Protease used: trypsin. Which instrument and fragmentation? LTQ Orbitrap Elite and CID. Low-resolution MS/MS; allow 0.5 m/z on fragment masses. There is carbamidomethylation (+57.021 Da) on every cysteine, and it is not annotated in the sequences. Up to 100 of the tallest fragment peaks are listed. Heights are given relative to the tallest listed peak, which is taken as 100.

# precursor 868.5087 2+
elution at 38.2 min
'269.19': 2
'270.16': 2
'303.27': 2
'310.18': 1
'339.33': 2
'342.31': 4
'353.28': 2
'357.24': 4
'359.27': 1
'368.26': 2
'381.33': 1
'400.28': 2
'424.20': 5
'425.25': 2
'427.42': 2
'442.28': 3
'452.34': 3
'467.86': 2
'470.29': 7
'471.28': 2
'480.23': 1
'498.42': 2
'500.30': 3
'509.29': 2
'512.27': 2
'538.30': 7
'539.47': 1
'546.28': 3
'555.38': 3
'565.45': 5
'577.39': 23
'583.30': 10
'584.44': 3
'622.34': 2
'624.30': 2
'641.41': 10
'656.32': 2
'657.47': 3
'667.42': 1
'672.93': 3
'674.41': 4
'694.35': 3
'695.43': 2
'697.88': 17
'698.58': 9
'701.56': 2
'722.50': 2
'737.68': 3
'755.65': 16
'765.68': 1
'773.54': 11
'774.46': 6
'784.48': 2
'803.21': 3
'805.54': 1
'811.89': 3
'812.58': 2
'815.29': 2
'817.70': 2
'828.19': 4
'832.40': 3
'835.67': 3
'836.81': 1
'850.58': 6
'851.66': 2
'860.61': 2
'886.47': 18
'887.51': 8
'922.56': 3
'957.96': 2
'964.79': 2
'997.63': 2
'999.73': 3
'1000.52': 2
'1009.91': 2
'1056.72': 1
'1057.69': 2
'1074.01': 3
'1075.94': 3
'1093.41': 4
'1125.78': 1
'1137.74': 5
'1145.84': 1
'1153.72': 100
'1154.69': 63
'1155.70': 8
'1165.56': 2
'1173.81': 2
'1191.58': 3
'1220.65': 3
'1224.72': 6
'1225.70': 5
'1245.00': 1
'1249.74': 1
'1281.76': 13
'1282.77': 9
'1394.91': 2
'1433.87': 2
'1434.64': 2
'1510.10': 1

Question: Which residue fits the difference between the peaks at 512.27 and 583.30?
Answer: Subtraction gives 71.03, which matches the residue mass of alanine (A) (71.04).

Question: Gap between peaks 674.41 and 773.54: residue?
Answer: The gap amounts to 99.13; the matching residue is valine (V) at residue mass 99.07.

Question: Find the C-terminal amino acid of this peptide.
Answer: Arginine [R].

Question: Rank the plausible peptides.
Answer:
1) LLDLGAPGIIVQNEKR: 99%

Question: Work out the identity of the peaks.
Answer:
ion	m/z
y2+	303.27
b3+	342.31
y8++	500.30
b5+	512.27
y4+	546.28
a6+	555.38
b6-H2O+	565.45
y10++	577.39
b6+	583.30
b6+ isotope	584.44
y12++	641.41
y5+	674.41
y13++	697.88
y14++	755.65
y6+	773.54
y6+ isotope	774.46
b9+	850.58
b9+ isotope	851.66
y7+	886.47
y7+ isotope	887.51
y8+	999.73
y10+	1153.72
y10+ isotope	1154.69
y11+	1224.72
y11+ isotope	1225.70
y12+	1281.76
y12+ isotope	1282.77
y13+	1394.91
b14+	1433.87

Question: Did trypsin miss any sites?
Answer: The number of missed sites is 1: after K15.

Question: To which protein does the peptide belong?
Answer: DNA-directed RNA polymerase subunit beta' (rpoC, P0C1T4), residues 271 to 286 (shared; other genes: 2).